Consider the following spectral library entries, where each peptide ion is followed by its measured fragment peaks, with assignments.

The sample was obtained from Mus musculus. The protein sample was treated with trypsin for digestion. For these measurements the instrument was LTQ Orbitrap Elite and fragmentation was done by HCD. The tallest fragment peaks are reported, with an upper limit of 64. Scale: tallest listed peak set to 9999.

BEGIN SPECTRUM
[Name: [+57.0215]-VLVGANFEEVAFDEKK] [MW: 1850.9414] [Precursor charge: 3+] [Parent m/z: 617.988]
#m/z rel_int label
181.561 502
187.144 543
197.165 300
219.149 2060
229.028 512
242.186 5551 a2
247.144 814
248.160 1473
270.181 2311 b2
316.060 439
355.071 878
361.245 2389
362.177 325
369.250 371 b3
373.082 992
404.250 335 y3
413.131 416
444.119 1894
460.314 4450
462.075 632
476.797 309
480.086 3008
511.743 1135
551.123 5258
556.297 605
557.203 978
573.398 9999
584.947 360
616.334 643
636.212 720
664.208 2296
666.346 546 y5
670.289 497
673.840 524
678.326 477 y11(2+)
686.482 4084
689.361 341
691.379 428
713.846 489 y12(2+)
737.385 1123 y6
738.369 1429
738.862 1327
742.357 3071 y13(2+)
757.518 913
769.361 310
777.292 967
783.381 595 y14-NH3(2+)
791.891 7714 y14(2+)
793.876 671
802.881 3051
803.383 3532
814.539 1799
836.453 882 y7
848.433 1316 y15(2+)
875.439 940
876.408 1422
876.918 1805
901.570 742
960.488 308
965.488 896 y8
1022.477 840
1047.519 566
1094.534 710 y9
1241.605 391 y10
END SPECTRUM
Conf.: very likely, 85%

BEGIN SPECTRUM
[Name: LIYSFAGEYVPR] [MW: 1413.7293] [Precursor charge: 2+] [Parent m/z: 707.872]
#m/z rel_int label
123.080 554
136.076 1569 immonium Y
143.118 7848
147.112 573
147.447 448
169.134 663
181.542 1953
181.563 3122
197.128 742
199.180 5273 a2
214.155 6659
227.175 3307 b2
234.122 557
242.150 3428
253.497 622
259.093 994
272.171 1863 y2
282.144 1029
330.128 775
353.180 922
361.146 792
369.152 2450
371.193 1227
372.174 724
455.215 1106
459.253 616
500.236 2662
555.294 841
613.305 747
632.327 708
690.350 795
691.354 1604
698.796 680
699.377 794
720.367 3777 y6
745.407 894
745.910 1500
754.415 9999
755.910 767
788.385 783
791.402 4200 y7
804.450 841
810.957 1570
811.473 1328
859.456 1278
860.424 725
866.966 932
875.478 1535
922.471 802
930.986 1831
938.464 2037 y8
939.485 1025
939.998 3805
940.498 5546
972.549 1151
973.536 768
975.518 2348
976.018 3522
976.994 927
1025.504 3373 y9
1061.539 739
1109.615 734
1188.571 4071 y10
1210.647 867
END SPECTRUM
Conf.: near certain, 99%

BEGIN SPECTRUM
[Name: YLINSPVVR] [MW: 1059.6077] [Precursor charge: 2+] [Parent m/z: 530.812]
#m/z rel_int label
120.081 629
129.102 1005
133.043 463
136.075 3178 immonium Y
147.113 586
159.091 252
173.128 312
175.119 659 y1
181.552 612
199.180 534 internal LI-CO
201.123 361
214.086 990
215.139 220
227.175 310 internal LI
228.134 662 internal IN
228.171 294
231.112 216
234.144 242
242.187 238
249.159 8930 a2
270.169 170 y5-H2O(2+)
277.154 7265 b2
279.185 301
294.182 296
295.111 204
347.228 199
375.226 172
379.247 209
383.732 555 y7-H2O(2+)
384.226 504 y7-NH3(2+)
390.238 516 b3
392.738 608 y7(2+)
402.716 324
407.267 209
440.275 178 y8-H2O(2+)
449.279 208 y8(2+)
456.739 219
459.259 270
461.744 229
470.308 1958 y4
497.276 259
498.275 896
504.283 214 b4
522.302 193 p-NH3(2+)
522.792 277
557.346 2656 y5
584.378 531
644.395 967
652.346 229
653.379 198 y6-H2O
654.368 675
659.359 209
671.382 7397 y6
678.384 251
745.413 194
763.431 550
764.438 663
767.435 859 y7-NH3
768.451 195
784.465 9999 y7
795.445 212
804.425 1415
897.549 737 y8
912.469 291
END SPECTRUM
Conf.: near certain, 99%

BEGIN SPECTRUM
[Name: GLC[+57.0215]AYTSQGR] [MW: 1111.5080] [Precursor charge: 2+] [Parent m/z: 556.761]
#m/z rel_int label
120.080 905
129.102 1251
133.043 3940 immonium C(cam)
136.061 643
136.075 550 immonium Y
143.118 3335 a2
152.057 696
171.113 1456 b2
173.128 588
175.119 622 y1
181.552 3669
188.140 545
200.139 1496
204.080 1415 internal C[+57.0215]A-CO
225.098 569
228.134 653
232.074 1776 internal C[+57.0215]A
232.141 713 y2
240.134 1514
303.149 445 a3
311.171 2306
322.187 1848
331.143 3950 b3
354.678 436
359.205 795
360.199 749 y3
374.185 540 a4
395.136 826 internal C[+57.0215]AY
402.182 1135 b4
417.702 443
447.231 3618 y4
462.703 1957 y8-H2O(2+)
463.203 2085 y8-H2O(2+) isotope
471.710 5366 y8(2+)
500.279 442
504.261 537
513.601 594
537.251 638
547.755 2225 p-H2O(2+)
548.277 8881 y5
551.801 833
559.281 976
565.253 543
568.318 1438
594.809 971
606.302 570
607.302 604
614.831 735
650.848 537
667.390 577
668.390 597
679.347 797
680.856 475
688.333 477
711.342 9999 y6
714.869 897
729.353 438
774.305 479
782.380 7865 y7
791.331 1122
851.392 457
872.493 448
885.430 533
942.409 2800 y8
END SPECTRUM
Conf.: near certain, 99%

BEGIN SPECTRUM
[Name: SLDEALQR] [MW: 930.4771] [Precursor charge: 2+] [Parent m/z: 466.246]
#m/z rel_int label
125.107 120
129.102 555
142.123 469
152.107 235
169.134 213
173.128 2347 a2
175.119 279 y1
181.544 101
187.144 1842
199.108 437
201.123 729 b2
215.139 1437
227.103 660
245.077 122
276.166 104
303.177 165 y2
316.151 197 b3
328.150 103
345.694 113
349.695 945
358.700 9999
389.251 184
409.224 246
414.216 104 y7-NH3(2+)
416.262 254 y3
456.762 271
487.298 427 y4
490.298 1608
616.340 477 y5
619.340 868
690.380 526
716.392 3764
731.366 2012 y6
827.421 164 y7-NH3
END SPECTRUM
Conf.: near certain, 99%